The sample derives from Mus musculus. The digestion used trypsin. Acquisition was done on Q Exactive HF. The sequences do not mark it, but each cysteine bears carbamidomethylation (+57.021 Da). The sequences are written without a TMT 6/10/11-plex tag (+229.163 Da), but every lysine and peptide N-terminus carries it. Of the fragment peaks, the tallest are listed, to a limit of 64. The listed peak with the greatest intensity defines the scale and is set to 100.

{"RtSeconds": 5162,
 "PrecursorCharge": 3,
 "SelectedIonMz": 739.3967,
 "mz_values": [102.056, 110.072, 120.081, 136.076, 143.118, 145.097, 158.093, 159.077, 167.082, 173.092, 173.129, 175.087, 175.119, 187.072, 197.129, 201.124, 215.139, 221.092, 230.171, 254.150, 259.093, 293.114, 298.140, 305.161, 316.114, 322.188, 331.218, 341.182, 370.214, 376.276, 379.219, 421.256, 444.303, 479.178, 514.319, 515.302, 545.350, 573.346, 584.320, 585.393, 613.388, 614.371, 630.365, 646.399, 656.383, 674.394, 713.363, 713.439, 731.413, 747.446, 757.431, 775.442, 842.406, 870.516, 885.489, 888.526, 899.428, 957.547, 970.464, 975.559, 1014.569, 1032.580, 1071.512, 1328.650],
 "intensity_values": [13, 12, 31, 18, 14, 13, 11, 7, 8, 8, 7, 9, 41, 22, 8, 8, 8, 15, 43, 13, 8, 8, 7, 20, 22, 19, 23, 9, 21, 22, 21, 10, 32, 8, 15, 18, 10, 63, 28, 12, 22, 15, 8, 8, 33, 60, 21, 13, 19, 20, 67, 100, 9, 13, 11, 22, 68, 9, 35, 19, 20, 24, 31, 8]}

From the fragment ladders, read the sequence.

In neutral form, the 3+ precursor at m/z 739.3967 has a mass of 2215.168 Da.

Take water plus a proton (19.018) as the start and read the y series from the C-terminus:
y1 175.119: +156.101 = R
y2 322.188: +147.069 = F
y3 421.256: +99.068 = V
y4 584.320: +163.064 = Y
y5 713.363: +129.043 = E
y6 842.406: +129.043 = E
y7 899.428: +57.022 = G
y8 970.464: +71.036 = A
y9 1071.512: +101.048 = T
y 1328.650: +257.138 = a gap, perhaps R + T
Last y -> MH+ (whole peptide): 887.53 = residues left unassigned

b series, read from the N-terminus, starting from a proton (1.007):
b1 331.218: +330.211 = T with the terminal +229.16
b2 444.303: +113.085 = L/I
b3 573.346: +129.043 = E
b4 674.394: +101.048 = T
b5 775.442: +101.048 = T
b6 888.526: +113.084 = L/I
b7 975.559: +87.033 = S
b8 1032.580: +57.021 = G

Across the two ladders, b 1032.580 to the complement of y 1071.512: 113.09 = L/I

The peptide TLETTISGLTAGEEYVFR is the match, with a theoretical mass of 2215.158 Da. Note that the steps do not separate L from I.

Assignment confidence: 0.99
Fragment assignments: b5 = 775.44; y7 = 899.43; b5-H2O = 757.43; b3 = 573.35; b4 = 674.39; cleaved tag = 230.17; y1 = 175.12; y8 = 970.46; b4-H2O = 656.38; b2 = 444.30; y9 = 1071.51; F immonium = 120.08; y4 = 584.32; b8 = 1032.58; b1 = 331.22; internal GEE = 316.11; b6 = 888.53; internal GE = 187.07; y5 = 713.36; a5 = 747.45; y2-NH3 = 305.16; b8-H2O = 1014.57; b7 = 975.56; y2 = 322.19; Y immonium = 136.08; E immonium = 102.06; internal TA-CO = 145.10; b6-H2O = 870.52; y1-NH3 = 158.09; a3 = 545.35; y3 = 421.26; b7-H2O = 957.55; y6 = 842.41; internal TA = 173.09; internal TI-H2O = 197.13; internal EE = 259.09; y12 = 1328.65; internal IS = 201.12; a4 = 646.40; internal EY = 293.11; internal TI = 215.14; internal GEEY = 479.18; internal GE-CO = 159.08; internal IS-CO = 173.13